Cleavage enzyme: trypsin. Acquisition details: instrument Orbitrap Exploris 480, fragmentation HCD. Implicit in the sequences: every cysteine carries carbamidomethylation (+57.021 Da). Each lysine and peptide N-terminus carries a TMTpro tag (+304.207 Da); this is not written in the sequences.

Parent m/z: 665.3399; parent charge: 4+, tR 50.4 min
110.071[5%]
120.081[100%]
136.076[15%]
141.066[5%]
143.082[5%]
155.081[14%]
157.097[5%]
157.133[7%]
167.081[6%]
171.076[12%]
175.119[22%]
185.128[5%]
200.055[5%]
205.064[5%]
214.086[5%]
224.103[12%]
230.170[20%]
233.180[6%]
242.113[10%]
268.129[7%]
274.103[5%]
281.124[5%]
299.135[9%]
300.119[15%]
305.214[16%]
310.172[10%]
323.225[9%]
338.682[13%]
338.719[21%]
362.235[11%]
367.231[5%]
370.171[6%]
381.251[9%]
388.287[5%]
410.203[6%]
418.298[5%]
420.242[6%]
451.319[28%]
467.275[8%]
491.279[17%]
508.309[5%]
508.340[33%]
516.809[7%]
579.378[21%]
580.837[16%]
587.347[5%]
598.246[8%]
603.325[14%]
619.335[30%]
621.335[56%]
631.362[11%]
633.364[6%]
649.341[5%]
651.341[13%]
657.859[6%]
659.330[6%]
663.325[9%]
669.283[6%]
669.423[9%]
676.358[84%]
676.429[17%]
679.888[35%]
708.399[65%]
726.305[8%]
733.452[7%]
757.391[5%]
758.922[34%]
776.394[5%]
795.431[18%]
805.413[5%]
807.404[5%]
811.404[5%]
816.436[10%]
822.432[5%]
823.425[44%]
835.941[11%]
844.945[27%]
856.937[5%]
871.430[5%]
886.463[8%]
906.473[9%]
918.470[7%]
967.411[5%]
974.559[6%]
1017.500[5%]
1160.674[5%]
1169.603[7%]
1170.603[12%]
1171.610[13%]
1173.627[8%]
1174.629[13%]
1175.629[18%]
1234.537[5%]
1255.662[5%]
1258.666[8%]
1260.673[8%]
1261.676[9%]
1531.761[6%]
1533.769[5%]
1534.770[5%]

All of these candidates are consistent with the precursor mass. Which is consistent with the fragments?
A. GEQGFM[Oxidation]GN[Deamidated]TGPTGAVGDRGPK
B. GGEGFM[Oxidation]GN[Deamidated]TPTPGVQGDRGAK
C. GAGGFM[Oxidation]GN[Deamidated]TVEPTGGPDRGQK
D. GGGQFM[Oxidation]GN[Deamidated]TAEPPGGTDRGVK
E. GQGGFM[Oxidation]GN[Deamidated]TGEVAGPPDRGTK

Result: A, GEQGFM[Oxidation]GN[Deamidated]TGPTGAVGDRGPK. How many b and y ions match? 18 for A, 3 for B, 3 for C, 2 for D and 2 for E.

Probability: 0.98
Peak assignments: 120.08 (imm. F); 155.08 (GP internal); 157.10 (VG internal); 205.06 (M[Oxidation]G internal); 274.10 (GN[Deamidated]T internal); 305.21 (whole tag); 362.24 (b1); 381.25 (y4 2+); 451.32 (y1); 467.28 (y6 2+); 491.28 (b2); 516.81 (y7 2+); 580.84 (y9 2+); 619.34 (b3); 631.36 (y10 2+); 649.34 (prec-CH4SO 4+); 659.33 (b4-NH3); 676.36 (b4); 679.89 (y11 2+); 708.40 (y12 2+); 758.92 (y13 2+); 795.43 (a5); 805.41 (b5-H2O); 816.44 (y14 2+); 823.43 (b5); 835.94 (y15-H2O 2+); 844.95 (y15 2+); 886.46 (y16-CH4SO 2+); 918.47 (y16 2+); 1160.67 (y9)